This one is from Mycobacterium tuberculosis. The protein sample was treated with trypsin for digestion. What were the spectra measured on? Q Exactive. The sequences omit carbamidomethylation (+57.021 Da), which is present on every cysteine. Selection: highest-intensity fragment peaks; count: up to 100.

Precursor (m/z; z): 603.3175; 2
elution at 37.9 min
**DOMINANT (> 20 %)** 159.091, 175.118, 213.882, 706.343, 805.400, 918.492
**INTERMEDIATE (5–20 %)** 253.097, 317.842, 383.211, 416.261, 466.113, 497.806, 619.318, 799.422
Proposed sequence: WTLVSSTQQR 99%
Modifications: none | Monoisotopic mass: 1204.6200 Da | Mass error: +0.3 ppm | Matched intensity: 50% | Bond coverage: 5 of 9 | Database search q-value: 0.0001 | Observed mass: 1204.620 Da | Stretches of unproven order: W1-T2, S6-Q9
Assigned peaks:
175.118	y1+
619.318	y5+
706.343	y6+
805.400	y7+
918.492	y8+
383.211	b3-H2O+
159.091	imm. W